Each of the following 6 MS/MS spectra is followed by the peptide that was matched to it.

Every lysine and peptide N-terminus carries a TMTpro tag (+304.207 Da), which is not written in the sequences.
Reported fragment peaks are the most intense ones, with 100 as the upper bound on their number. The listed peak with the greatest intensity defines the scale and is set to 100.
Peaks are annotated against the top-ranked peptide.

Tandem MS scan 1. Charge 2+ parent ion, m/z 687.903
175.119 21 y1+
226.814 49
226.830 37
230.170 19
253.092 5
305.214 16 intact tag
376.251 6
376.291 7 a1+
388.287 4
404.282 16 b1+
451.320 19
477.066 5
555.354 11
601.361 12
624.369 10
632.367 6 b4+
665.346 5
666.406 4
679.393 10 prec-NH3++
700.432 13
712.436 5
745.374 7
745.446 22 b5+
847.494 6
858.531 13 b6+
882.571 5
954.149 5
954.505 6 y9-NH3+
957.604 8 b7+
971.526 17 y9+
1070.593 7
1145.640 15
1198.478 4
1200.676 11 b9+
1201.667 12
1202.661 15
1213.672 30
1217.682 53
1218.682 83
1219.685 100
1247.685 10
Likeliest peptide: VNGGLLVQDR
Match confidence: almost certain, 99%
Not ruled out: none
Monoisotopic mass: 1373.7952 Da; Share of listed intensity explained: 22%; Bonds covered: 6 of 9; Precursor neutral mass: 1373.791 Da

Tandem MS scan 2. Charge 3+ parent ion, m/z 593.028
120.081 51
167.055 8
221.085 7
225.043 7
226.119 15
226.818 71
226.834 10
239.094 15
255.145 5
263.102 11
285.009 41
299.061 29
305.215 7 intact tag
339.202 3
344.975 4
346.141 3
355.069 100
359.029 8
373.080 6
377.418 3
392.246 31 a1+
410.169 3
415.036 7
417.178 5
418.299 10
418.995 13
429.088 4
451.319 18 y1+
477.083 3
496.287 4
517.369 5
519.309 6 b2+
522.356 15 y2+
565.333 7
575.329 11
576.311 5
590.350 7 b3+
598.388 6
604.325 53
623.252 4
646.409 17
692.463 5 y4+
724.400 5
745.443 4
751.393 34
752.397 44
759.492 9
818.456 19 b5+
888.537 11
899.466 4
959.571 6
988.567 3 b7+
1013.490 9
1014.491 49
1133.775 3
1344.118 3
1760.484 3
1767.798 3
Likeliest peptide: DVALDIGPGLAK
Match confidence: highly likely, 90%
Not ruled out: none
Monoisotopic mass: 1776.0642 Da; Share of listed intensity explained: 13%; Bonds covered: 7 of 11; Precursor neutral mass: 1776.062 Da

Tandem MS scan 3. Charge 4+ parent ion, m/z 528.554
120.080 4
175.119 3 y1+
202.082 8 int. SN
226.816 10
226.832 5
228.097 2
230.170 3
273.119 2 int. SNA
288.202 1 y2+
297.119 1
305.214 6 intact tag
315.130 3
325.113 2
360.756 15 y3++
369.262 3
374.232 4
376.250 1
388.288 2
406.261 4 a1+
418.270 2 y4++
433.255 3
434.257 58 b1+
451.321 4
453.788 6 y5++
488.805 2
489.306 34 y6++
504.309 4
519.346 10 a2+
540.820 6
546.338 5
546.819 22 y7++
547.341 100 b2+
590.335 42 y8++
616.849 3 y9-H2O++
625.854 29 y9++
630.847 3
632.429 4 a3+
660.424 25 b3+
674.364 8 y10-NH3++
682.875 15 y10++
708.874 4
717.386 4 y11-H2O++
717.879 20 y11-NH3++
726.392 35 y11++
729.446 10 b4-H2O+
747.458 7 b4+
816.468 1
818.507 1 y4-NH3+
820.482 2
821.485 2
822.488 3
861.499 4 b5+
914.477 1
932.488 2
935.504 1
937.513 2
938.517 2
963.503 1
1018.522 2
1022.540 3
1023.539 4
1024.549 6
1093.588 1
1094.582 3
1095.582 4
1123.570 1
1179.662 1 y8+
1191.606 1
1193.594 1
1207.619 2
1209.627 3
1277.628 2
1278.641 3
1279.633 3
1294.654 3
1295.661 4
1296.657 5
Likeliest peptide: ELISNASDAADKLR
Match confidence: almost certain, 99%
Not ruled out: none
Monoisotopic mass: 2110.1879 Da; Share of listed intensity explained: 77%; Bonds covered: 13 of 13; Precursor neutral mass: 2110.187 Da

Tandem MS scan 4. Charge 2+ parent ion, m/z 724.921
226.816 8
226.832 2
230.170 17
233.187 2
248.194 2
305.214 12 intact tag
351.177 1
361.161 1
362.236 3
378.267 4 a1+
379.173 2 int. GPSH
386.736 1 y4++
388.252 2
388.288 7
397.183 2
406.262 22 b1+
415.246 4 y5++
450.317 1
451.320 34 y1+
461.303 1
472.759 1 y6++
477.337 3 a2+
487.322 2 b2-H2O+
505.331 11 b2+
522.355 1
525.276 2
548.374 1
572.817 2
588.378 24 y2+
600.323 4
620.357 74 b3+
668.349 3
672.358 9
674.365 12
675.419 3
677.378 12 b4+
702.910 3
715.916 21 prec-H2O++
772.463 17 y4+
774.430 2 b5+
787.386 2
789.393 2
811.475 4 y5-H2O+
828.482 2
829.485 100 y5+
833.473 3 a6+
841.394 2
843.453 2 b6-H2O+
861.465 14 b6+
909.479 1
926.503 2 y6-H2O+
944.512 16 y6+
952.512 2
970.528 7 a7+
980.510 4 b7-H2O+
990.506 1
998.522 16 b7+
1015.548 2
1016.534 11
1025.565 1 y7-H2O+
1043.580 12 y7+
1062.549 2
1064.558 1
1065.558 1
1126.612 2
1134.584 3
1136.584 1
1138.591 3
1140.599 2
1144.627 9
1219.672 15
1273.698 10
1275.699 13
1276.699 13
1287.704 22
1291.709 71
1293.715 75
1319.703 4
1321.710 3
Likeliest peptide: TVDGPSHK
Match confidence: almost certain, 99%
Not ruled out: none
Monoisotopic mass: 1447.8280 Da; Share of listed intensity explained: 54%; Bonds covered: 7 of 7; Precursor neutral mass: 1447.827 Da

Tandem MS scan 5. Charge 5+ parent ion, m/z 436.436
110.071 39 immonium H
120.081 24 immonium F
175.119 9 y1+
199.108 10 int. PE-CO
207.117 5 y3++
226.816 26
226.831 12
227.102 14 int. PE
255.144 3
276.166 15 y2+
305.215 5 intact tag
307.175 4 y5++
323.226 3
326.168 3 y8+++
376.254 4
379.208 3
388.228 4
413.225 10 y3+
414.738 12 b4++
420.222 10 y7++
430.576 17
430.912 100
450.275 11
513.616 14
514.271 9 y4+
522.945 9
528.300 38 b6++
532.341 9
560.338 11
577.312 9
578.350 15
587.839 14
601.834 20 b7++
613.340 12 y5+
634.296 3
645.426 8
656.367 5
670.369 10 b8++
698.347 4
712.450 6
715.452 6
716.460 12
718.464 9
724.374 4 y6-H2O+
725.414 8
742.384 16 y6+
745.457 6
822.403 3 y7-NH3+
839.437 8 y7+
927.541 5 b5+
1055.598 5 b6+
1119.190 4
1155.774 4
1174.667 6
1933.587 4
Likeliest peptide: RFYGVQFHPEVTHTR
Match confidence: almost certain, 99%
Not ruled out: none
Monoisotopic mass: 2177.1455 Da; Share of listed intensity explained: 45%; Bonds covered: 11 of 14; Precursor neutral mass: 2177.144 Da

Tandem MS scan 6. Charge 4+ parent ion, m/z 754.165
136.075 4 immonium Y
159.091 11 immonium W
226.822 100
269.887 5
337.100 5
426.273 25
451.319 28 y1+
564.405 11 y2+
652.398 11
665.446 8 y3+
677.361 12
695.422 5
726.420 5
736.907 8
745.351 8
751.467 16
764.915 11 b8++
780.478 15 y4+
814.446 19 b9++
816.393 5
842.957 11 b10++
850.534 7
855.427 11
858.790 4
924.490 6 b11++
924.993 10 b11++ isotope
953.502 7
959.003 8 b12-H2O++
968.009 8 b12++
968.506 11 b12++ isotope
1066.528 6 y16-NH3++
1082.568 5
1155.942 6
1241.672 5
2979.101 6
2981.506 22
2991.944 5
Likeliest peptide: QKEQFSDGVGYSWIDTLK
Match confidence: almost certain, 99%
Not ruled out: none
Monoisotopic mass: 3012.6378 Da; Share of listed intensity explained: 37%; Bonds covered: 9 of 17; Precursor neutral mass: 3012.631 Da

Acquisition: Enzyme: trypsin. MS/MS acquired on Orbitrap Fusion Lumos.